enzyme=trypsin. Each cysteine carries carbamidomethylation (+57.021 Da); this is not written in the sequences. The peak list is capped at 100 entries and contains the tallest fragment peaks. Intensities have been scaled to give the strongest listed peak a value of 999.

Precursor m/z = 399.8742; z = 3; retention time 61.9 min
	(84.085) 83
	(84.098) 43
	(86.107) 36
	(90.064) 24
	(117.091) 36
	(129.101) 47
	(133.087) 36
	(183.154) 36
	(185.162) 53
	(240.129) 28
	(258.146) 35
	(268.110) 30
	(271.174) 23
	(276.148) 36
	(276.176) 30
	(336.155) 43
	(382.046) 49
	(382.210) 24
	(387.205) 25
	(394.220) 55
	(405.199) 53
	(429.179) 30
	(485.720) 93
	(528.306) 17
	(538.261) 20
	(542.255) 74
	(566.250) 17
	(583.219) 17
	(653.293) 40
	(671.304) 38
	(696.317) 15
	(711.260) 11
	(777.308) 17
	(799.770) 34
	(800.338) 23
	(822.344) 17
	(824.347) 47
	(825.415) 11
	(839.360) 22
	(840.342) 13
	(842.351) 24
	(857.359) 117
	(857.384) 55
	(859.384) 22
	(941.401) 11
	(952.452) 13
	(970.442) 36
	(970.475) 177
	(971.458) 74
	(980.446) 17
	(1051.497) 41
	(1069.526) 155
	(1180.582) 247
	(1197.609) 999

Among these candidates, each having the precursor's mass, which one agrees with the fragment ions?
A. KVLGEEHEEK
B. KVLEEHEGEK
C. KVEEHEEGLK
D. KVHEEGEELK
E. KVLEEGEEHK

A
Number of matched b and y ions: 12 for A, 7 for B, 4 for C, 5 for D and 7 for E.

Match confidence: 99%
Assigned peaks: y1-H2O (129.101), y2-H2O (258.146), y2 (276.148), y5++ (336.155), y3 (405.199), y7++ (429.179), y8++ (485.720), y4 (542.255), y5-H2O (653.293), y5 (671.304), y6 (800.338), y7-H2O (839.360), y7-NH3 (840.342), y7 (857.359), y8-H2O (952.452), y8 (970.442), b9 (1051.497), y9 (1069.526), precursor (1197.609)